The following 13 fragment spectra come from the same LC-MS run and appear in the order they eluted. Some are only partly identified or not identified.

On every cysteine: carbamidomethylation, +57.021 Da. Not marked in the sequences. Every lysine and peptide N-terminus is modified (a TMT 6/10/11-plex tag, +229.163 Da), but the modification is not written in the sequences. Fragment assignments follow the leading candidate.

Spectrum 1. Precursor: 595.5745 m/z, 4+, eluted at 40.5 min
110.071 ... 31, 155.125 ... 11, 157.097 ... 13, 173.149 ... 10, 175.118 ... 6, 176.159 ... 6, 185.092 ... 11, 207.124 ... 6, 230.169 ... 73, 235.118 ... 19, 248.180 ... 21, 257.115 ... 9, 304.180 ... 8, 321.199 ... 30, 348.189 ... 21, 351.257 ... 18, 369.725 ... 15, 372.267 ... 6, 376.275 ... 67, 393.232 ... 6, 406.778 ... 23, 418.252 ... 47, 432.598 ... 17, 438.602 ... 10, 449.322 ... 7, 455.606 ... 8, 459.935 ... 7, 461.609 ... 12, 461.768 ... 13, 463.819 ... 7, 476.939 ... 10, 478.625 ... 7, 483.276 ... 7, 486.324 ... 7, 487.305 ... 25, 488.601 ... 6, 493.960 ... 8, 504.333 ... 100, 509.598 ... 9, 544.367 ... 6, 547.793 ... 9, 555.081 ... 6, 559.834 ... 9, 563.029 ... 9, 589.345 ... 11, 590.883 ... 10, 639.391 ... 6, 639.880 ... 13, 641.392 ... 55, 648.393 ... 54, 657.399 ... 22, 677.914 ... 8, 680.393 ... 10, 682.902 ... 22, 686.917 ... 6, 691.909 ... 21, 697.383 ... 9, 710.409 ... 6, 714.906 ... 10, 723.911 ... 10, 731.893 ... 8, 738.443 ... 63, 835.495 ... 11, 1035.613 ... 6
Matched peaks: immonium H at 110.071, SP-CO internal at 157.097, SP internal at 185.092, PH-CO internal at 207.124, tag ion at 230.169, PH internal at 235.118, b3+++ at 304.180, y3++ at 321.199, y4++ at 369.725, b2++ at 372.267, y1+ at 376.275, b3-H3PO4++ at 406.778, y5++ at 418.252, y6++ at 461.768, y2-H2O+ at 486.324, y2-NH3+ at 487.305, y2+ at 504.333, b6-H2O++ at 589.345, y3+ at 641.392, b8-H3PO4++ at 680.393, b9-H3PO4++ at 723.911, y4+ at 738.443, y5+ at 835.495
ID: KRS[+79.9663]LATM[+15.9949]DSPPHQK (95%)
Calculated mass: 2378.2750 Da | Organism: Homo sapiens

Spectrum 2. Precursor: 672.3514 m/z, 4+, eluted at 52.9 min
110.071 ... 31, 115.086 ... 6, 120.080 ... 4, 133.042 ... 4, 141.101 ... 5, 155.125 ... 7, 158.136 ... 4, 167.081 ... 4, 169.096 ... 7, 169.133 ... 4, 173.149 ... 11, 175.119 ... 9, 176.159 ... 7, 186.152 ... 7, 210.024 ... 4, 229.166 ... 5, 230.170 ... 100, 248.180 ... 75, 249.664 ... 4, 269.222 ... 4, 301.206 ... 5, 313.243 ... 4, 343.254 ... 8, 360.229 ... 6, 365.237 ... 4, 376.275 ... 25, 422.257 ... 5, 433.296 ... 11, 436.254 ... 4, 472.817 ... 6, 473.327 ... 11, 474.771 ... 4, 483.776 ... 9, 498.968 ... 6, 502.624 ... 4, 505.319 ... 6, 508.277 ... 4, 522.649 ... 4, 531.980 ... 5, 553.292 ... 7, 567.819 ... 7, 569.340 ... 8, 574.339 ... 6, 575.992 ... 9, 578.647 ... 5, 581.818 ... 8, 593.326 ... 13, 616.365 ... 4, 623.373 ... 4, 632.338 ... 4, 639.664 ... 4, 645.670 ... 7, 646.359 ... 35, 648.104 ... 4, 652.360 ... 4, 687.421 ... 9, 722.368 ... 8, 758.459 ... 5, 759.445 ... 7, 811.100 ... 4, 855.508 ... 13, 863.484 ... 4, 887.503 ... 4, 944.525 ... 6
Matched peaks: immonium H at 110.071, immonium C(cam) at 133.042, tag ion at 230.170, b4-H3PO4++ at 360.229, y1+ at 376.275, y2+ at 433.296, y3+ at 593.326, y4+ at 722.368
ID: RIHT[+79.9663]GEKPYACLECGK (65%) / RIHTGEKPY[+79.9663]ACLECGK (10%)

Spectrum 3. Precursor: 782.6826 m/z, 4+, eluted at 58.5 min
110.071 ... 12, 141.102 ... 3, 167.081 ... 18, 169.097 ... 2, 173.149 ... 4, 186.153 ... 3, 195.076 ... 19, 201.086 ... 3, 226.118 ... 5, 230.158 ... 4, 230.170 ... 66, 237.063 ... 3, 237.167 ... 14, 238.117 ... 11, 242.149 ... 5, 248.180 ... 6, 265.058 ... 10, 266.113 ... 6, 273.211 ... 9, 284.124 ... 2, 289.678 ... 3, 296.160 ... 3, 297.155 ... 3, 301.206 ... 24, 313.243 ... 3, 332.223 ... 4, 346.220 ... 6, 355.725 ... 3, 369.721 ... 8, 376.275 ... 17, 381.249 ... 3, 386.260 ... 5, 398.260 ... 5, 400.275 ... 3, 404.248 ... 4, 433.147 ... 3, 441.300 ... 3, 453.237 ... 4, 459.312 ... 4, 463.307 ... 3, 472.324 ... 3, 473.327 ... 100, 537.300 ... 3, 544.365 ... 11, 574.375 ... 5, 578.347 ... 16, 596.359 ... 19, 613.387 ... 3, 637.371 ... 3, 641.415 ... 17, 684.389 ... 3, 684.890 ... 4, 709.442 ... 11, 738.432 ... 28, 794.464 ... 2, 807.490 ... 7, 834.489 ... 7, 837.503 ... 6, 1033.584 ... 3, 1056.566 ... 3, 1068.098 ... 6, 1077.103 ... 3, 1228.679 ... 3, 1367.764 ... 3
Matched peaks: AP-CO internal at 141.102, AP internal at 169.097, AE internal at 201.086, PQ internal at 226.118, tag ion at 230.170, PS[+79.9663]-CO internal at 237.063, y2++ at 237.167, LQ internal at 242.149, PS[+79.9663] internal at 265.058, a1+ at 273.211, PPT internal at 296.160, PQA internal at 297.155, b1+ at 301.206, y5-H3PO4++ at 355.725, y1+ at 376.275, b2+ at 398.260, y6-H3PO4++ at 404.248, APS[+79.9663]P internal at 433.147, TK-H2O internal at 441.300, y6++ at 453.237, TK internal at 459.312, y2+ at 473.327, PPTLQ internal at 537.300, y3+ at 544.365, b4-H2O+ at 578.347, b4+ at 596.359, y4+ at 641.415, b5+ at 709.442, y6-H3PO4+ at 807.490, b12++ at 834.489, b6+ at 837.503
ID: APPTLQAETATKPQATSAPS[+79.9663]PAPK (99%)
Calculated mass: 3126.6935 Da

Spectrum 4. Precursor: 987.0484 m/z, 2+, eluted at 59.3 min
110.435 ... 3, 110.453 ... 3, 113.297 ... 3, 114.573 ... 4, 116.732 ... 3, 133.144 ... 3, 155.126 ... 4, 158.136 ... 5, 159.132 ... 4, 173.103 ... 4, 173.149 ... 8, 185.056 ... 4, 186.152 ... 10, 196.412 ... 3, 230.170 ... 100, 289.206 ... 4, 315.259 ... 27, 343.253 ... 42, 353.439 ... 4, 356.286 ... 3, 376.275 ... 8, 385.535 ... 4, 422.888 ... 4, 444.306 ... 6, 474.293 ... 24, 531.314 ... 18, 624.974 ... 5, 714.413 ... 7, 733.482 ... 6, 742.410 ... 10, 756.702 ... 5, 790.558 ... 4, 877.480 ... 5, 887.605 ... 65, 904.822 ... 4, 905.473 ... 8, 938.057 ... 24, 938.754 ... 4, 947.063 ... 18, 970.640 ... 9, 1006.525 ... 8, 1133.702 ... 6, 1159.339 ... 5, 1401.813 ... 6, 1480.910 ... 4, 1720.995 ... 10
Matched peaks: tag ion at 230.170, a1+ at 315.259, b1+ at 343.253, y1+ at 376.275, b2+ at 474.293, b3+ at 531.314, a5+ at 714.413, b5+ at 742.410, y3+ at 790.558, a6+ at 877.480, y4+ at 887.605, b6+ at 905.473, parent-H3PO4++ at 938.057, y5-H3PO4+ at 970.640, y6-H3PO4+ at 1133.702, y9-H3PO4+ at 1401.813
ID: IMGPNYT[+79.9663]PGKK (99%)
Calculated mass: 1972.0826 Da | Organism: Homo sapiens

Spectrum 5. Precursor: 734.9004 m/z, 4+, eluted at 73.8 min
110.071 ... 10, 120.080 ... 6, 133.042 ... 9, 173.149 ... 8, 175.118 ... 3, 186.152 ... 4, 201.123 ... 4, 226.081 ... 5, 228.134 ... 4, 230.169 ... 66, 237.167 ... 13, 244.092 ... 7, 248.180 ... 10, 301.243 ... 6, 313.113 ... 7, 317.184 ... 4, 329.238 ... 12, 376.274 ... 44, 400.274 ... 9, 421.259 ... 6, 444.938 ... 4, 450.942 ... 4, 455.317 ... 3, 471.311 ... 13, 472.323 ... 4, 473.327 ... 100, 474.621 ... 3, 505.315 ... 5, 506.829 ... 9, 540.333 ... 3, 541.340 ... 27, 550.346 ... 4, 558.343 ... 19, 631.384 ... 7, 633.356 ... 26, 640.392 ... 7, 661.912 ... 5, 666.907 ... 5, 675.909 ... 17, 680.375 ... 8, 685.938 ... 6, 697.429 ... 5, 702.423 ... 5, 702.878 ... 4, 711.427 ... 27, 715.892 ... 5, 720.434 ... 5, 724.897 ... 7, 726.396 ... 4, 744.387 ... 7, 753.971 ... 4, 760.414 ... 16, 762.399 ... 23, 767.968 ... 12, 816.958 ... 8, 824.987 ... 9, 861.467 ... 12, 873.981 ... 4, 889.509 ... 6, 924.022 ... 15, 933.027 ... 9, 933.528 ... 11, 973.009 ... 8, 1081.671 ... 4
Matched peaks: immonium C(cam) at 133.042, SL internal at 201.123, NE-H2O internal at 226.081, LN internal at 228.134, tag ion at 230.169, y2++ at 237.167, NE internal at 244.092, a1+ at 301.243, y3++ at 317.184, b1+ at 329.238, y1+ at 376.274, b2+ at 400.274, y2-H2O+ at 455.317, b3+ at 471.311, y2+ at 473.327, b6++ at 506.829, b4-H2O+ at 540.333, b7-H3PO4++ at 541.340, b4+ at 558.343, y3+ at 633.356, b9-H3PO4++ at 640.392, b10-H3PO4++ at 675.909, b9-H2O++ at 680.375, b11-H3PO4++ at 711.427, b10-H2O++ at 715.892, b10++ at 724.897, y4-H2O+ at 744.387, b11++ at 760.414, y4+ at 762.399, b12-H3PO4++ at 767.968, b12++ at 816.958, b13-H3PO4++ at 824.987, y5+ at 861.467, b13++ at 873.981, b14-H3PO4++ at 889.509, b15-H3PO4++ at 933.027, b15-H3PO4++ M+1 at 933.528, b15-H2O++ at 973.009, b7-H3PO4+ at 1081.671
ID: VAASPKS[+79.9663]PTAALNESLVECPK (95%)
Calculated mass: 2935.5698 Da | Organism: Homo sapiens

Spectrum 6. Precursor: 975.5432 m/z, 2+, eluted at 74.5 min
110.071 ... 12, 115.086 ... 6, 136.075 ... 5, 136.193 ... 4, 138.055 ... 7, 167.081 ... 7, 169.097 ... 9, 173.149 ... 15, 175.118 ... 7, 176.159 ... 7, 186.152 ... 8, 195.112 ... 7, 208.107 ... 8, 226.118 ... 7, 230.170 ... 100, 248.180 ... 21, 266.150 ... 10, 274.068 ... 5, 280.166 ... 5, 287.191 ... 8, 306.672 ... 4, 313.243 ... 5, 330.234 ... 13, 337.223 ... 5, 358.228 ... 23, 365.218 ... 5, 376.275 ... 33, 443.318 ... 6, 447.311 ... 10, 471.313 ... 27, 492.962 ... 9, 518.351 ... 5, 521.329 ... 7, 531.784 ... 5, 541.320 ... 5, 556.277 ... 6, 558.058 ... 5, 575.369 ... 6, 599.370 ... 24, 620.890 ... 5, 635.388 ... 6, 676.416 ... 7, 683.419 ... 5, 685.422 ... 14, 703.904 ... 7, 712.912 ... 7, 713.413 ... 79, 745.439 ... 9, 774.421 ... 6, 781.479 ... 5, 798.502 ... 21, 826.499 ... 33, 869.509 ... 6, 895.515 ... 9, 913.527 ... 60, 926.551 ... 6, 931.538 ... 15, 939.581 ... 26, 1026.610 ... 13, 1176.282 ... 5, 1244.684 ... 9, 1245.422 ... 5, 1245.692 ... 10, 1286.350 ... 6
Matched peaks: PA internal at 169.097, tag ion at 230.170, b1+ at 287.191, a2+ at 330.234, b2+ at 358.228, y1+ at 376.275, a3+ at 443.318, y2+ at 447.311, b3+ at 471.313, y3+ at 518.351, y4+ at 575.369, b4+ at 599.370, y5+ at 676.416, a5+ at 685.422, b5+ at 713.413, y6-H3PO4+ at 745.439, a6+ at 798.502, b6+ at 826.499, y8-H3PO4+ at 913.527, parent-H3PO4++ at 926.551, b7+ at 939.581, y9-H3PO4+ at 1026.610
ID: GALQNIIPAS[+79.9663]TGAAK (95%)
Calculated mass: 1949.0753 Da | Organism: Homo sapiens

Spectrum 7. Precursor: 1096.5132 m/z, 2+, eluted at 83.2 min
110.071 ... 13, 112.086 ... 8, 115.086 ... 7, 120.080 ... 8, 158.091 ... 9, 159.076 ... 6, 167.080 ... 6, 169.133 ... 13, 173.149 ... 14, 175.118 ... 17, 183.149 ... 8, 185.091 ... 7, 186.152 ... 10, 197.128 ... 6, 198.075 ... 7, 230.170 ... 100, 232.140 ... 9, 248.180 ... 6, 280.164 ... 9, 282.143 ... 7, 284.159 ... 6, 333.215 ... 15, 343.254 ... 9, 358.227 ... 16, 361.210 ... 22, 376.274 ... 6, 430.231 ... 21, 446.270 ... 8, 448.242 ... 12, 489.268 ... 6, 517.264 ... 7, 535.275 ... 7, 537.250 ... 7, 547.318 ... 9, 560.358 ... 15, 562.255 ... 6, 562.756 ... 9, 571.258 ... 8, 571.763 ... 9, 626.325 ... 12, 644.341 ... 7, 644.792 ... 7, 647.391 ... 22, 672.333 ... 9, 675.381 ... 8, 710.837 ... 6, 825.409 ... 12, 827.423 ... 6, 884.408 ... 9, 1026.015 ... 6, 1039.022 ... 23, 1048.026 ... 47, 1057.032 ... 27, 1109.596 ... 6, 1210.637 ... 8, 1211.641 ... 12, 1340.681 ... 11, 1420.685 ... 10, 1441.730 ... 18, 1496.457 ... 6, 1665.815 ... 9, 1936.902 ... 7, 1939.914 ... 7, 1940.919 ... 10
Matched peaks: immonium H at 110.071, immonium R-NH3 at 112.086, immonium F at 120.080, y1-NH3+ at 158.091, y1+ at 175.118, tag ion at 230.170, y2+ at 232.140, a1+ at 333.215, b1+ at 361.210, b2-H2O+ at 430.231, y4+ at 446.270, b2+ at 448.242, b3-H2O+ at 517.264, b3+ at 535.275, y5+ at 547.318, a4+ at 644.341, b4+ at 672.333, y6+ at 675.381, b6-H3PO4+ at 884.408, y10+ at 1109.596, y11+ at 1210.637
ID: MSSHT[+79.9663]ETSSFLQTLTGR (90%)
Calculated mass: 2191.0183 Da | Organism: Homo sapiens

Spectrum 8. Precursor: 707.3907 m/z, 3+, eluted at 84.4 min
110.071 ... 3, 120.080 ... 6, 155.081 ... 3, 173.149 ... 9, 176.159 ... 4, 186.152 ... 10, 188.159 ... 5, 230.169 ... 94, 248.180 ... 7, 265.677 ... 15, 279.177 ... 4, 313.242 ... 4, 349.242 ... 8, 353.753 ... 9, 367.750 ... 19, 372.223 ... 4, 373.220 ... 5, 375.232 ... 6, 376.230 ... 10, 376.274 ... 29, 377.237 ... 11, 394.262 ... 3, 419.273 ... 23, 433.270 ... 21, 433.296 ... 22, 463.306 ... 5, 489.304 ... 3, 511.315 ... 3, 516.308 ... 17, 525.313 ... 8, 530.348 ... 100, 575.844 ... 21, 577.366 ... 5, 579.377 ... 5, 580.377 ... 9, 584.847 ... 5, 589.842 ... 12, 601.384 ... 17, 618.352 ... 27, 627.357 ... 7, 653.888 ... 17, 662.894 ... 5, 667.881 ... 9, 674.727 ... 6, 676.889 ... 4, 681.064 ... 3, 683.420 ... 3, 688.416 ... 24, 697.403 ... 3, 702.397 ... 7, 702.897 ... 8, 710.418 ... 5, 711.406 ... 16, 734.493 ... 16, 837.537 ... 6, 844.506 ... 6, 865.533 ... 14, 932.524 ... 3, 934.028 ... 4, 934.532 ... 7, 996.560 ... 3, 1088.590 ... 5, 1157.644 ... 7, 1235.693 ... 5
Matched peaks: immonium F at 120.080, PG internal at 155.081, tag ion at 230.169, y3++ at 265.677, a1+ at 349.242, b2++ at 367.750, y1+ at 376.274, b1+ at 377.237, b3++ at 433.270, y2+ at 433.296, KM internal at 489.304, b5-H3PO4++ at 516.308, y3+ at 530.348, b6-H3PO4++ at 589.842, y4+ at 601.384, b7-H3PO4++ at 618.352, b8-H3PO4++ at 667.881, parent-H3PO4+++ at 674.727, y5+ at 688.416, b9-H3PO4++ at 711.406, b2+ at 734.493, a3+ at 837.537, y7+ at 844.506, b3+ at 865.533, y10-H3PO4+ at 1157.644, b7-H3PO4+ at 1235.693
ID: FKMPS[+79.9663]FGVSAPGK (99%)
Calculated mass: 2119.1510 Da | Organism: Homo sapiens

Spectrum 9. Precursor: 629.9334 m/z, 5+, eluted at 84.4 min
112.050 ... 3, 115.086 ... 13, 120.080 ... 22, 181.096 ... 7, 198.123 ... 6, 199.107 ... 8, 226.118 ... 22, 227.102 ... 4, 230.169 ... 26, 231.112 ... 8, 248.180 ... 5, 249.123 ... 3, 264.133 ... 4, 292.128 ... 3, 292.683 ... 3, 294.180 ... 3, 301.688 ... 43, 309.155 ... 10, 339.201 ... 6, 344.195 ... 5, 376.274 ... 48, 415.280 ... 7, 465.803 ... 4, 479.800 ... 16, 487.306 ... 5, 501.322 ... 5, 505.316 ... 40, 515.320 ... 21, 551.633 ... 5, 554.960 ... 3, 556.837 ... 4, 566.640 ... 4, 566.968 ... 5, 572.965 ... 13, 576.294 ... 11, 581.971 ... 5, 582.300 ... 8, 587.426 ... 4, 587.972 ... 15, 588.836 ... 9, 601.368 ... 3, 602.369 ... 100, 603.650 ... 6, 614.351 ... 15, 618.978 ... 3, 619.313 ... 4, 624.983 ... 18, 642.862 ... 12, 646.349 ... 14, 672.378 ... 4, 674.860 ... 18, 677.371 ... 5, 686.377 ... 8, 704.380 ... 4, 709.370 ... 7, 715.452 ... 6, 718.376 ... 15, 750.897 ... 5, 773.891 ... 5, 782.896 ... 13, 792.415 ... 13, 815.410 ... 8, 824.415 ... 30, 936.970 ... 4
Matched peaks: immonium F at 120.080, PQ-CO internal at 198.123, PE-CO internal at 199.107, PQ internal at 226.118, PE internal at 227.102, tag ion at 230.169, FT-H2O internal at 231.112, FT internal at 249.123, y3-H2O++ at 292.683, y3++ at 301.688, PQL internal at 339.201, y1+ at 376.274, b3++ at 415.280, b4++ at 479.800, y2-H2O+ at 487.306, y2+ at 505.316, b5++ at 515.320, b1+ at 587.426, b6++ at 588.836, y3+ at 602.369, b7++ at 646.349, b8++ at 674.860, b9-H2O++ at 709.370, y4+ at 715.452, b9++ at 718.376, b10-H2O++ at 773.891, b10++ at 782.896, b11-H3PO4++ at 824.415, b13-H3PO4++ at 936.970
ID: KIEEAM[+15.9949]DGSET[+79.9663]PQLFTVLPEK (85%) / KIEEAM[+15.9949]DGS[+79.9663]ETPQLFTVLPEK (15%)
Calculated mass: 3144.6274 Da | Organism: Homo sapiens

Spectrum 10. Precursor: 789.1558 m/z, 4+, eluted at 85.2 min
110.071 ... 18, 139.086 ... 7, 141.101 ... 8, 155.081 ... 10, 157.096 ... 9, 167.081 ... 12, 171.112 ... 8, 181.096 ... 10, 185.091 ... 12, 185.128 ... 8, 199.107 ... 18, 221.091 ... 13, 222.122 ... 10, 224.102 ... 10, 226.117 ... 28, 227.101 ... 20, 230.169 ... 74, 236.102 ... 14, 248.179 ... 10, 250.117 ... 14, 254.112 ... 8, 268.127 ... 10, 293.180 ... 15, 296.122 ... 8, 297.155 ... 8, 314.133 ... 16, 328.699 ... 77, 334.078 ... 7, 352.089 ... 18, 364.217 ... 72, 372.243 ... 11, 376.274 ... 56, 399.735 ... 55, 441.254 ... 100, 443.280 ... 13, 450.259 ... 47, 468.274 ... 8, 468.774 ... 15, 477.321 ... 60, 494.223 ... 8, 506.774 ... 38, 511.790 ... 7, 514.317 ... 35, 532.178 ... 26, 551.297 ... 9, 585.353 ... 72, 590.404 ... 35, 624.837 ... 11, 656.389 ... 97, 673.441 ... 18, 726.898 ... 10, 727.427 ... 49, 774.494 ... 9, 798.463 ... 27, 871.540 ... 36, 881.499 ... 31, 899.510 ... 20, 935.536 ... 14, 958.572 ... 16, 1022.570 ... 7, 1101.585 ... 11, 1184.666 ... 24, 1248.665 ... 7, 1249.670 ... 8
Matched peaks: tag ion at 230.169, PES-H2O internal at 296.122, PES internal at 314.133, PSS[+79.9663]-H2O internal at 334.078, PSS[+79.9663] internal at 352.089, b2+ at 372.243, y1+ at 376.274, b3+ at 443.280, y6++ at 468.274, y2+ at 477.321, y7++ at 511.790, b4+ at 514.317, b5+ at 585.353, y3+ at 590.404, y9++ at 624.837, b6+ at 656.389, y4-CH4SO+ at 673.441, b7+ at 727.427, y5-CH4SO+ at 774.494, b8+ at 798.463, y6-CH4SO+ at 871.540, b9-H2O+ at 881.499, b9+ at 899.510, y6+ at 935.536, y7-CH4SO+ at 958.572, y7+ at 1022.570, b11+ at 1101.585, y9-CH4SO+ at 1184.666, y9+ at 1248.665, y9+ M+1 at 1249.670
ID: AAAAAAAATMALAAPSS[+79.9663]PTPESPTM[+15.9949]LTK (55%) / AAAAAAAATMALAAPSSPT[+79.9663]PESPTM[+15.9949]LTK (30%) / AAAAAAAATMALAAPS[+79.9663]SPTPESPTM[+15.9949]LTK (15%)
Organism: Homo sapiens

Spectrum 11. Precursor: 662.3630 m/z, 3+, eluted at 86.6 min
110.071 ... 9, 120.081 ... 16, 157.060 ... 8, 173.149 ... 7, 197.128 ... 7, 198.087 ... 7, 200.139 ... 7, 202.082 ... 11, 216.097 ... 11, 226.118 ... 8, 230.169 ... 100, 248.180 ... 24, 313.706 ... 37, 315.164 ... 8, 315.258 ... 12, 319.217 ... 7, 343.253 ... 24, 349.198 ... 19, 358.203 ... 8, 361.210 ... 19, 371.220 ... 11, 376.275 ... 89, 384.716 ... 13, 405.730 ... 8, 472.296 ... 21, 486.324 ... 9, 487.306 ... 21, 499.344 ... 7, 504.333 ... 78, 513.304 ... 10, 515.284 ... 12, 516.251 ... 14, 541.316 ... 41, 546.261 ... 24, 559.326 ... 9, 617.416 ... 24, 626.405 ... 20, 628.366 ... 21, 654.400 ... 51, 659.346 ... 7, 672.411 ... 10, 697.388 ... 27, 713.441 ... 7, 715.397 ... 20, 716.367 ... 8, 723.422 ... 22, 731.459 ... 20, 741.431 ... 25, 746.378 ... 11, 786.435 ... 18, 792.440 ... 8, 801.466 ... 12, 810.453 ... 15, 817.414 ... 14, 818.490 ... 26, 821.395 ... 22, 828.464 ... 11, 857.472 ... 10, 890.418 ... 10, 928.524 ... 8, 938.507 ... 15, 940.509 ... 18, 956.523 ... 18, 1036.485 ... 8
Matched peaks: SQ-H2O internal at 198.087, SN internal at 202.082, SQ internal at 216.097, tag ion at 230.169, LSN internal at 315.164, a1+ at 315.258, b1+ at 343.253, y1+ at 376.275, b2+ at 472.296, y2-H2O+ at 486.324, y2-NH3+ at 487.306, y2+ at 504.333, b3-H2O+ at 541.316, b3+ at 559.326, y3+ at 617.416, b4-H2O+ at 654.400, b4+ at 672.411, y4+ at 731.459, b5-H3PO4+ at 741.431, y5-NH3+ at 801.466, y5+ at 818.490, b5-H2O+ at 821.395, b6-H3PO4+ at 828.464, b7-H3PO4+ at 956.523, b7-H2O+ at 1036.485
ID: IESLS[+79.9663]SQLSNLQK (55%) / IES[+79.9663]LSSQLSNLQK (45%)
Organism: Homo sapiens

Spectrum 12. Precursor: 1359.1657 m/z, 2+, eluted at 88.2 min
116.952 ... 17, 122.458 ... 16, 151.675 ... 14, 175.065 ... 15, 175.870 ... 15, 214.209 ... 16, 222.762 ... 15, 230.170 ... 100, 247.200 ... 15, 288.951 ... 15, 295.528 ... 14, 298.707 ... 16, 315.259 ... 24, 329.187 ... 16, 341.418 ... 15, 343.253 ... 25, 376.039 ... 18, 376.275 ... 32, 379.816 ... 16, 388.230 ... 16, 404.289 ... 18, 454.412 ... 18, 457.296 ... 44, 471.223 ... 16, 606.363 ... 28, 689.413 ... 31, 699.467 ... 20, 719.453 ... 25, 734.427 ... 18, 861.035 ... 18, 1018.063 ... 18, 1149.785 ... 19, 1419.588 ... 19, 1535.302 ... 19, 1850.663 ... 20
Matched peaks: tag ion at 230.170, a1+ at 315.259, b1+ at 343.253, y1+ at 376.275, b2+ at 457.296, y3+ at 606.363, y4+ at 719.453
ID: INPYM[+15.9949]SS[+79.9663]PCHIEMILTEK (45%) / INPYM[+15.9949]S[+79.9663]SPCHIEMILTEK (20%) / INPY[+79.9663]MSSPCHIEM[+15.9949]ILTEK (10%) / INPY[+79.9663]M[+15.9949]SSPCHIEMILTEK (10%)
Organism: Homo sapiens

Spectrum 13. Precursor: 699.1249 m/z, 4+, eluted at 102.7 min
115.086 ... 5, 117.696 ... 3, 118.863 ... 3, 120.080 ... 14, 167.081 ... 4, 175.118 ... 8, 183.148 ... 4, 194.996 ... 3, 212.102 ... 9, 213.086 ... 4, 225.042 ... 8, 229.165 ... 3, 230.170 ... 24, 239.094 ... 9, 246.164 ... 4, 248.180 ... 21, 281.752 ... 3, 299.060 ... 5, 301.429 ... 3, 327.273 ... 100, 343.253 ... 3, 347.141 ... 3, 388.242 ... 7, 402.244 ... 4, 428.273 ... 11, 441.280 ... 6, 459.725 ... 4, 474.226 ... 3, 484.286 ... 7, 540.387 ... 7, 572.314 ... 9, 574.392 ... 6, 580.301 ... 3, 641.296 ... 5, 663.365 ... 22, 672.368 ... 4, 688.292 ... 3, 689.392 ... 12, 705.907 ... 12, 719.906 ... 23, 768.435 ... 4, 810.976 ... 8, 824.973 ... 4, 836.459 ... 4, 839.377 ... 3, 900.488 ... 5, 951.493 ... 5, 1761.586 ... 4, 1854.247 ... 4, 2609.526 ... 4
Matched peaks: immonium F at 120.080, y1+ at 175.118, tag ion at 230.170, b1+ at 343.253, y3+ at 402.244, b8++ at 572.314, b10-H3PO4++ at 663.365, y6-NH3+ at 672.368, y6+ at 689.392, b11-H3PO4++ at 719.906, b12-H3PO4++ at 768.435, b13-H3PO4++ at 824.973, y7+ at 836.459, b6+ at 900.488
ID: LLEGEESRIS[+79.9663]LPLPNFSSLNLR (95%)
Calculated mass: 2792.4677 Da | Organism: Homo sapiens

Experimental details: Derived from Homo sapiens. The study asks how pancreatic cancer cells adapt to pharmacologic inhibition of the amino acid transporter LAT1. MIA PaCa-2 cells were treated with the LAT1 inhibitor JPH203, and a second experiment combined it with the AKT inhibitor MK-2206. Each experiment is one TMT-multiplexed set: the phosphoproteomics set was enriched by IMAC and run as several fractions, and the combination set was run as two runs. Cleavage enzyme: trypsin. Run on Q Exactive.